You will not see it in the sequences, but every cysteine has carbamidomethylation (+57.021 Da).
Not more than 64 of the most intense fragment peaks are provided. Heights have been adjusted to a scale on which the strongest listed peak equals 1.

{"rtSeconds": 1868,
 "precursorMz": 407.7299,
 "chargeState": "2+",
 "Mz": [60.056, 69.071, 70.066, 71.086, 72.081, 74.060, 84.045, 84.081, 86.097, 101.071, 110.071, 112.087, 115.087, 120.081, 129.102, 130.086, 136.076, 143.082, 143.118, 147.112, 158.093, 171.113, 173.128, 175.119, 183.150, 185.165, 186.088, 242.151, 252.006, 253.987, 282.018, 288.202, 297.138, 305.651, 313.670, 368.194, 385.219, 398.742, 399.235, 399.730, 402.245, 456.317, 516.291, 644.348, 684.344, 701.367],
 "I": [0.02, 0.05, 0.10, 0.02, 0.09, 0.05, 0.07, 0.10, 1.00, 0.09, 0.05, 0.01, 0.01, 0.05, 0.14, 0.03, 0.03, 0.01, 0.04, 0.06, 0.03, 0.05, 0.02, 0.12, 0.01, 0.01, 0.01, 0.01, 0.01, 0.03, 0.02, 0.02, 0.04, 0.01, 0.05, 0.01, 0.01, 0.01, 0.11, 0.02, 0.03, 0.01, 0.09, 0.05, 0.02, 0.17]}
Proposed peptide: IGQNNLR
Assignment confidence: 99%
Mods: none
Monoisotopic mass: 813.4457 Da
Matched intensity: 60%
Protein match: transketolase (Tkt, Q9VHN7)
Fragment assignments: 86.097: Imm-L/I, 701.367: y6+, 175.119: y1+, 101.071: Imm-Q, 516.291: y4+, 84.045: Imm-Q-NH3, 644.348: y5+, 171.113: b2+, 143.118: a2+, 402.245: y3+, 158.093: y1-NH3+, 684.344: y6-NH3+, 288.202: y2+, 385.219: y3-NH3+, 112.087: Imm-R-NH3, 186.088: int. GQ

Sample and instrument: In terms of species, the sample is from Drosophila melanogaster. Digestion of the proteins employed trypsin. The data come from Q Exactive.